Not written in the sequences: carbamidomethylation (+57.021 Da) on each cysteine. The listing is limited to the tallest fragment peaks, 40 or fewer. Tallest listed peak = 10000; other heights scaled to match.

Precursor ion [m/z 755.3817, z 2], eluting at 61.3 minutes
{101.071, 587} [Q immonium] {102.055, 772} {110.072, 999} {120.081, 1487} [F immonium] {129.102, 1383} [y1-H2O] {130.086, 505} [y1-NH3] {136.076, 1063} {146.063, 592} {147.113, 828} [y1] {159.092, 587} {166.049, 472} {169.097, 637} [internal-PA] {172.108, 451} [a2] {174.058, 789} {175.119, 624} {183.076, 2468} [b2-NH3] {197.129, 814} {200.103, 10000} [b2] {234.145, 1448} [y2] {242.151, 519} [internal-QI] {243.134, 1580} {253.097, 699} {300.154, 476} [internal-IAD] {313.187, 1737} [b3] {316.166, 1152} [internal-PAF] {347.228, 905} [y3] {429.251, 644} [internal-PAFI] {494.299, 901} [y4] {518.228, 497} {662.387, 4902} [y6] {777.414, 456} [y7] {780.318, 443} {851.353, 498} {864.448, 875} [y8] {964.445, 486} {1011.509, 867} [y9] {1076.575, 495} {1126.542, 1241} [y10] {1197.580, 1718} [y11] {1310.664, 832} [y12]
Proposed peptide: AQIADFSDPAFISK
Est. probability: 0.99
PTMs: none
Molecular formula: C69H104N16O22
Calculated mass: 1508.7511 Da
Error: -1.5 ppm
Share of listed intensity explained: 76%

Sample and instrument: Source species: Homo sapiens. Recorded for this sample: material: liver tissue; method: LC-MS/MS, Q Exactive HF. Dissociation method: HCD.